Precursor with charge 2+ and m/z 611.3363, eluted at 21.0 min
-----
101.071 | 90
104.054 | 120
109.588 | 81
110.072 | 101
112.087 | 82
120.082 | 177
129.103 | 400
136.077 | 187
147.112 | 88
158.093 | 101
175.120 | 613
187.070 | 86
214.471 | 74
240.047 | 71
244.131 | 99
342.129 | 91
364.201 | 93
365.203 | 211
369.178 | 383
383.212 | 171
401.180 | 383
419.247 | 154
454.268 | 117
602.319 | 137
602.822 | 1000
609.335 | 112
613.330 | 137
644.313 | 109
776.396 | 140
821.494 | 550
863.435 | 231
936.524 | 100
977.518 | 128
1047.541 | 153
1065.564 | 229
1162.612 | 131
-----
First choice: REDLVYSIAR
Chance of being right: 99%
Close rivals: n/a
Formula: C53H88N16O17
Monoisotopic mass: 1220.6513 Da
Matched intensity: 58%
Cleavages seen: 7 of 9
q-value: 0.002
Order not shown by the fragments: L4-V5, I8-A9
What each peak is:
-----
101.071 | 90 (none)
104.054 | 120 (none)
109.588 | 81 (none)
110.072 | 101 (none)
112.087 | 82 (imm. R-NH3)
120.082 | 177 (none)
129.103 | 400 (none)
136.077 | 187 (imm. Y)
147.112 | 88 (none)
158.093 | 101 (y_1-NH3)
175.120 | 613 (y_1)
187.070 | 86 (none)
214.471 | 74 (none)
240.047 | 71 (none)
244.131 | 99 (none)
342.129 | 91 (none)
364.201 | 93 (none)
365.203 | 211 (none)
369.178 | 383 (none)
383.212 | 171 (none)
401.180 | 383 (b_3)
419.247 | 154 (none)
454.268 | 117 (none)
602.319 | 137 (precursor-H2O²⁺)
602.822 | 1000 (precursor-NH3²⁺)
609.335 | 112 (y_5)
613.330 | 137 (b_5)
644.313 | 109 (none)
776.396 | 140 (b_6)
821.494 | 550 (y_7)
863.435 | 231 (b_7)
936.524 | 100 (y_8)
977.518 | 128 (none)
1047.541 | 153 (b_9)
1065.564 | 229 (y_9)
1162.612 | 131 (none)
-----

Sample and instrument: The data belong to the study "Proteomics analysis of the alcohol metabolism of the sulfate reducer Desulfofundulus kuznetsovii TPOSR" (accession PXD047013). Biological source: Desulfofundulus sp. TPOSR. The enzyme used for digestion was trypsin. MS instrument: Orbitrap Exploris 480 | fragmentation: HCD.